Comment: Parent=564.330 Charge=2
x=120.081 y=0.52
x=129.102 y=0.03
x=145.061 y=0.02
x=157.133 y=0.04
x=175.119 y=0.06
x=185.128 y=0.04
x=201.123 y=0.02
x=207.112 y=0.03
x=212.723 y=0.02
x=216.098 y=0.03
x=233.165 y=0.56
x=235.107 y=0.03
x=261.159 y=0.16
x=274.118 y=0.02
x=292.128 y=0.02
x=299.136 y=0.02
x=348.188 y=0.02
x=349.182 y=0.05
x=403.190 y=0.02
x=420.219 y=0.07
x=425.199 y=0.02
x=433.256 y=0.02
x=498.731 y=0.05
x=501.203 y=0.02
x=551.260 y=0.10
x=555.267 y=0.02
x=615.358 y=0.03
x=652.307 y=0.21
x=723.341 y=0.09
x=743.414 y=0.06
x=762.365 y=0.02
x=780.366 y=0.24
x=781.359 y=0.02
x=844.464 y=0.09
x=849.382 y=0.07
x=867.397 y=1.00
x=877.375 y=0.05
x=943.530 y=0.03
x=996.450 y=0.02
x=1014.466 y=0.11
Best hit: ALVTGAGK[+27.9949]GIGR (confidence 35%)
Measured neutral mass: 1126.645 Da
Interpreted peaks:
y9: 844.46
y8: 743.41
y1: 175.12
b2: 185.13
a2: 157.13
y6: 615.36
y10: 943.53

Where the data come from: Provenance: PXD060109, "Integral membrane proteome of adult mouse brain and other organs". This sample is of Mus musculus origin. Conditions of this sample: genotype: wild type; material: lung; extract: integral membrane fraction (carbonate-extracted); time: adult. Digestion protease: trypsin.